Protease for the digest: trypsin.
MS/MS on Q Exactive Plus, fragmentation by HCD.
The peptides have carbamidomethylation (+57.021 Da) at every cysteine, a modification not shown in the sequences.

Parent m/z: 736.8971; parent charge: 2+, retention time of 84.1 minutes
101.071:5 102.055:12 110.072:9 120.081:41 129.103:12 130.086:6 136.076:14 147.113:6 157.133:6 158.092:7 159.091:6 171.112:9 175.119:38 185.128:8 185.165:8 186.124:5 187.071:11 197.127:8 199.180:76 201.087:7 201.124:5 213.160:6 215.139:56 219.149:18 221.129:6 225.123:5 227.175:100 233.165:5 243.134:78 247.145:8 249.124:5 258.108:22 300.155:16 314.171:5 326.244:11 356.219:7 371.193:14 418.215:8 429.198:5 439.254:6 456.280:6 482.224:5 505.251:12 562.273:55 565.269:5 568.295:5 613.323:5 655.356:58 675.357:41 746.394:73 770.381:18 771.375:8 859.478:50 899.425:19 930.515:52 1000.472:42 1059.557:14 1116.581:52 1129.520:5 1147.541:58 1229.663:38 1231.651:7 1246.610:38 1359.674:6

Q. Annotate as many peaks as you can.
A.
- 102.055: immonium E
- 120.081: immonium F
- 136.076: immonium Y
- 158.092: y1-NH3
- 175.119: y1
- 199.180: a2
- 227.175: b2
- 326.244: b3
- 565.269: y9-H2O++
- 655.356: y5
- 770.381: y6
- 899.425: y7
- 1000.472: y8
- 1129.520: y9-H2O
- 1147.541: y9
- 1246.610: y10

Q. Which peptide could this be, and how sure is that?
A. ILVFTEDGYFLR
Est. probability: 90%
Probably co-isolated: LELGEALALGSGWR (2+, m/z 736.40): b2 243.134, b3 356.219, y4 505.251, y5 562.273, b6 613.323, y6 675.357, y7 746.394, y8 859.478, y9 930.515, y10 1059.557, y11 1116.581, y12 1229.663